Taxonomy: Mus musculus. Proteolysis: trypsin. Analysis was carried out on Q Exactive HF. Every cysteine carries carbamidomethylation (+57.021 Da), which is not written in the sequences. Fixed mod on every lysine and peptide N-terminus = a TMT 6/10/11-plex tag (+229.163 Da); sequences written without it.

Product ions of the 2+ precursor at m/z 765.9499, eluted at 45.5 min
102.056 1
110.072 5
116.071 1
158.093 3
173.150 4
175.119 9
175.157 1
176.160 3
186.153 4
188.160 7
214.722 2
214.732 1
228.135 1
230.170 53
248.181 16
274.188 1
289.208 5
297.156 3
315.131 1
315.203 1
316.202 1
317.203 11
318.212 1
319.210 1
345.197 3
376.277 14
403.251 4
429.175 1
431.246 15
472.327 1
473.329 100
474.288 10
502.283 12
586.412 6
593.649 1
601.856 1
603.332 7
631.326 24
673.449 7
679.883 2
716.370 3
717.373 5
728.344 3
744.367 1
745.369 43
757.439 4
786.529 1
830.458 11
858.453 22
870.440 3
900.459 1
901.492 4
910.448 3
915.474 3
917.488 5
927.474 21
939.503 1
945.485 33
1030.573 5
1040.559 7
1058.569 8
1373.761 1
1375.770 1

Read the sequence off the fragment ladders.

Precursor (2+) at m/z 765.9499: neutral mass 1529.885 Da.

y-ion ladder, read starting at the C-terminus, from H2O plus a proton (19.018):
y1 376.277: +357.259 = K(+229.16)
y2 473.329: +97.052 = P
y3 586.412: +113.083 = L/I
y4 673.449: +87.037 = S
y5 786.529: +113.080 = L/I
The gap from the last y ion to the whole peptide (MH+) is 744.36, which corresponds to a gap of unknown composition

b series (read from the N-terminus; start 1.007, a proton):
b1 317.203: +316.196 = S with the terminal +229.16
b2 431.246: +114.043 = N
b3 502.283: +71.037 = A
b4 631.326: +129.043 = E
b5 745.369: +114.043 = N
b6 858.453: +113.084 = L/I
b7 945.485: +87.032 = S
b8 1058.569: +113.084 = L/I
From the final b ion to the full peptide (MH+, water subtracted): 454.31 = a mass that would fit K(+229.16) + P

The peptide in the match is SNAENISIPK, at 1529.882 Da by calculation. Telling L from I takes more than these masses.

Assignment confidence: almost certain, 99%
Peak labels:
473.329	y2
230.170	intact tag
745.369	b5
945.485	b7
631.326	b4
858.453	b6
927.474	b7-H2O
431.246	b2
376.277	y1
502.283	b3
317.203	b1
830.458	a6
474.288	a3
1058.569	b8
1040.559	b8-H2O
673.449	y4
603.332	a4
586.412	y3
289.208	a1
717.373	a5
1030.573	a8
917.488	a7
403.251	a2
757.439	parent-NH3++
728.344	b5-NH3
315.131	NAE internal
228.135	NI internal
429.175	NAEN internal
102.056	imm E
786.529	y5